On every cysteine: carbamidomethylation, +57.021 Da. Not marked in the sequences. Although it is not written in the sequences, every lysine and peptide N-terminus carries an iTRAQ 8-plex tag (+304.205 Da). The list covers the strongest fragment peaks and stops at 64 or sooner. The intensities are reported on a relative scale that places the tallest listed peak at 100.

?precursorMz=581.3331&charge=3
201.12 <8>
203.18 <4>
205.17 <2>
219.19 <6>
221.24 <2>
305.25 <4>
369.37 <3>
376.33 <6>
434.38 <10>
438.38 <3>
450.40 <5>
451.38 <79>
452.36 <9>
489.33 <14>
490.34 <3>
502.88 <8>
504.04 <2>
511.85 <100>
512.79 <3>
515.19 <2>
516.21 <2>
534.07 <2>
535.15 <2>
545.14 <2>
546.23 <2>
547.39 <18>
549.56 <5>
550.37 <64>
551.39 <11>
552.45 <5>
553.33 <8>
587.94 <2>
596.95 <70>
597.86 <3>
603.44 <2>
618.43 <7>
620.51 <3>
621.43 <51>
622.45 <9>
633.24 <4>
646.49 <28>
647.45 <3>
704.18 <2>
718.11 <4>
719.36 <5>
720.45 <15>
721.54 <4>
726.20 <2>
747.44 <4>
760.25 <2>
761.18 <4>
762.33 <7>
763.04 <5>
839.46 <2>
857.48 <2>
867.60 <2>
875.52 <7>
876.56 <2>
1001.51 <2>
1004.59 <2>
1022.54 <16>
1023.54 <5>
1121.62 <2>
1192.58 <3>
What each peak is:
ion	m/z
y_1 +K	451.38
y_2 +V	550.37
y_3 +A	621.43
y_4 +V	720.45
y_5 +M(+15.99)	867.60
y_5++	434.38
b_1 +A	376.33
b_2 +I	489.33
b_3 +E	618.43
b_4 +E	747.44
b_5 +Q	875.52
b_5++	438.38
b_6 +M(+15.99)	1022.54
b_6++	511.85
b_7 +V	1121.62
b_8 +A	1192.58
b_8++	596.95
b_9++ +V	646.49
y_3-H2O	603.44
b_6-H2O	1004.59
b_6-H2O++	502.88
y_1 isotope	452.36
b_2 isotope	490.34
y_2 isotope	551.39
y_3 isotope	622.45
y_4 isotope	721.54
b_5 isotope	876.56
b_6 isotope	1023.54
Likeliest peptide: AIEEQM(+15.99)VAVK
Probability correct: 99%
Alternatives: none
Modified residues: oxidation on M6 | Formula: C62[13C]14H132N18[15N]2O23S | Calculated monoisotopic mass: 1740.9905 Da | Bonds covered: 9 of 9 | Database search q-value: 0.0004 | Protein: RNA cytidine acetyltransferase (Nat10, A6HNS0) | Precursor neutral mass: 1740.977 Da | Order taken from the database: none

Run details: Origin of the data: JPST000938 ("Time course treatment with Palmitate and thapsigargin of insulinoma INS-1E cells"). This sample is of Rattus rattus origin. Conditions of this sample: material: INS-1E insulinoma cells; strain: INS-1E. The sample was digested using trypsin. Fragmentation by CID; spectra measured on LTQ Orbitrap Velos. Fragment m/z values are accurate only to about 0.5.